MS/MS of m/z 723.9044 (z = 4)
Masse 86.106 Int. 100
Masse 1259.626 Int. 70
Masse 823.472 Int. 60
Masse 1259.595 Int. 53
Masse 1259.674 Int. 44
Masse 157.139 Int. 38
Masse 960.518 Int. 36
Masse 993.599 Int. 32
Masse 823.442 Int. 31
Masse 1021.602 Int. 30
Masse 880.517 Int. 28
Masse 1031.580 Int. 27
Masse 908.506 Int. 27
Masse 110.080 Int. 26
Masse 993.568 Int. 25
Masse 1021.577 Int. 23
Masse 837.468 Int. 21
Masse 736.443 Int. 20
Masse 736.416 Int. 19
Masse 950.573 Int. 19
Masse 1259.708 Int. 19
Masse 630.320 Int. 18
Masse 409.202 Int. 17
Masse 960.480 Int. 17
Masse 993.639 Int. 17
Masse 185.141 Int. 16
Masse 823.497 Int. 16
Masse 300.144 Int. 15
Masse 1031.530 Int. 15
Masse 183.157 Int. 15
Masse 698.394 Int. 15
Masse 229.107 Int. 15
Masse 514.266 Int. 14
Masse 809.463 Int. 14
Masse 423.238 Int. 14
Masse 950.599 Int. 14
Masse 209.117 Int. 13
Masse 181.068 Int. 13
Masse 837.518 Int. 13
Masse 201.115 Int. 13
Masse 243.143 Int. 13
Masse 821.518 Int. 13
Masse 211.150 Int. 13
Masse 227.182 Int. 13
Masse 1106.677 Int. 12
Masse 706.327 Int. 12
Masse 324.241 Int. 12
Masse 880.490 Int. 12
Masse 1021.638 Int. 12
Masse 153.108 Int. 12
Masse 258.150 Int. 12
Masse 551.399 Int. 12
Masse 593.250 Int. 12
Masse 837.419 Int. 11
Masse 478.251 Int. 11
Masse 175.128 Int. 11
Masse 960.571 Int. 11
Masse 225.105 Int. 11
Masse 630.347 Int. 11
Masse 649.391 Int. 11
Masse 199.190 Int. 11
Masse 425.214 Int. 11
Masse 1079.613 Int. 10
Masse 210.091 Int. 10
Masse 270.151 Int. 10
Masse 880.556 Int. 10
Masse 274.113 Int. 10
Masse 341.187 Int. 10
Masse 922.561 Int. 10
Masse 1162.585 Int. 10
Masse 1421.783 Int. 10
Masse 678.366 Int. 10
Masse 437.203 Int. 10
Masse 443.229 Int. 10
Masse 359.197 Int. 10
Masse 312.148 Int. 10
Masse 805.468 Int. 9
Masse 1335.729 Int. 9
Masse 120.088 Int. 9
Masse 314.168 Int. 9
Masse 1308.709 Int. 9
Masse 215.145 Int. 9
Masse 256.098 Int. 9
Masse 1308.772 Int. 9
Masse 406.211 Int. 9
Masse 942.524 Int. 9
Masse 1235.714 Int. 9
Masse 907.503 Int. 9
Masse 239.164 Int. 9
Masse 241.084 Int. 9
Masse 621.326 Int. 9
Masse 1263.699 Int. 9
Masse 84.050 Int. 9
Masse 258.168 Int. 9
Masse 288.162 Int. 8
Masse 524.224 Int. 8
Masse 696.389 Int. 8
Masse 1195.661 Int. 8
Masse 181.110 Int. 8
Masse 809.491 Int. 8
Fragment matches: y3+ +FTR = 423.238, y5+ +IL = 649.391, y6+ +S = 736.443, y7+ +S = 823.472, y8+ +H = 960.518, y9+ +A = 1031.580, y10+ +M = 1162.585, y11+ +P = 1259.674, y11++ = 630.320, b3+ +ALE = 314.168, b6+ +EVR = 698.394, b8+ +PI = 908.506, b9+ +L = 1021.602, b23++ = 1235.714, y3-NH3+ = 406.211, y7-H2O+ = 805.468, y8-H2O+ = 942.524, y11-H2O++ = 621.326, y12-NH3++ = 678.366, b6-NH3++ = 341.187, HSSI internal = 425.214, EEVR internal = 514.266
Sequences that fit:
- ALEEVRPILIESGLLPMAHSSILFTR (90%)
Modifications: none; Molecular formula: C131H218N34O37S; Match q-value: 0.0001; Source protein: Polyribonucleotide nucleotidyltransferase (pnp, A0A1Q9J8P7); Protein positions: 319-344; Taxon: Helicobacter pylori; Stretches of unproven order: A1-E3, E4-R6, P7-I8, I10-L15, F24-R26

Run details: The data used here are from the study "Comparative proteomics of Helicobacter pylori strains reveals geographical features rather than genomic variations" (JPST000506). The sample: organism: Helicobacter pylori. The proteins were cleaved with trypsin.